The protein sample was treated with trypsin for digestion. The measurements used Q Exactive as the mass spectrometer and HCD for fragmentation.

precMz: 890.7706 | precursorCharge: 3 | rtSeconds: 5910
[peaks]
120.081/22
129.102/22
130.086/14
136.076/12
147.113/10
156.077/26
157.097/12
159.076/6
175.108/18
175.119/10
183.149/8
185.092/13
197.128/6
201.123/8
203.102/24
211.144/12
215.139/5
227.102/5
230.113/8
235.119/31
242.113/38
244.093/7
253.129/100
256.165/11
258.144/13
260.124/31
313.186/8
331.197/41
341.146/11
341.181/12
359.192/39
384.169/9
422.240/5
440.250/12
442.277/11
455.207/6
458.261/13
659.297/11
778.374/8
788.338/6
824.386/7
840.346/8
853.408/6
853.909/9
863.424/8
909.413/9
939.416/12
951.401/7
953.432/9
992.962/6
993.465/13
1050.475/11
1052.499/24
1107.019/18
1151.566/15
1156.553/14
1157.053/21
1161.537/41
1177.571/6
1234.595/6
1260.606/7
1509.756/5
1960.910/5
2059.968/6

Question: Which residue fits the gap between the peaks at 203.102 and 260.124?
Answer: Subtraction gives 57.022, which matches the residue mass of glycine (G) (57.021).

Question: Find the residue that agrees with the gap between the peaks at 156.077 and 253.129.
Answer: Between the peaks lies a gap of 97.052, matching proline (P), for which the residue mass is 97.053.

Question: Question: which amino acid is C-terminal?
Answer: H, that is, histidine.

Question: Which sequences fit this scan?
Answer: TTGVVLDSGDGVTHAVPIYEGFAMPH
Confidence: 99%
Close rivals: none close

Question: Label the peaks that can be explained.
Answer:
m/z 120.081: immonium F
m/z 129.102: internal-GV-28
m/z 136.076: immonium Y
m/z 156.077: y1
m/z 157.097: internal-GV
m/z 159.076: internal-TG
m/z 175.108: a2
m/z 183.149: internal-PI-28
m/z 185.092: b2-18
m/z 197.128: internal-VP
m/z 201.123: internal-VT
m/z 203.102: b2
m/z 211.144: internal-PI
m/z 235.119: y2-18
m/z 242.113: b3-18
m/z 253.129: y2
m/z 256.165: internal-GVV
m/z 258.144: internal-TGV
m/z 260.124: b3
m/z 331.197: a4
m/z 341.181: b4-18
m/z 359.192: b4
m/z 384.169: y3
m/z 440.250: b5-18
m/z 455.207: y4
m/z 458.261: b5
m/z 659.297: y6
m/z 788.338: y7
m/z 863.424: y16^2
m/z 951.401: y8
m/z 992.962: y19^2
m/z 993.465: y19^2 isotope
m/z 1050.475: y20^2
m/z 1107.019: y21^2
m/z 1156.553: y22^2
m/z 1157.053: y22^2 isotope
m/z 1161.537: y10
m/z 1234.595: y24^2
m/z 1260.606: y11
m/z 1509.756: b16

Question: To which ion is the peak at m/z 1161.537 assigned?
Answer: Ion: y10. m/z: 1161.537. Corresponds to the last 10 residues (PIYEGFAMPH), charge 1+.

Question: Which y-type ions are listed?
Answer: y1, y2, y3, y4, y6, y7, y8, y10, y11, y16, y19, y20, y21, y22 and y24.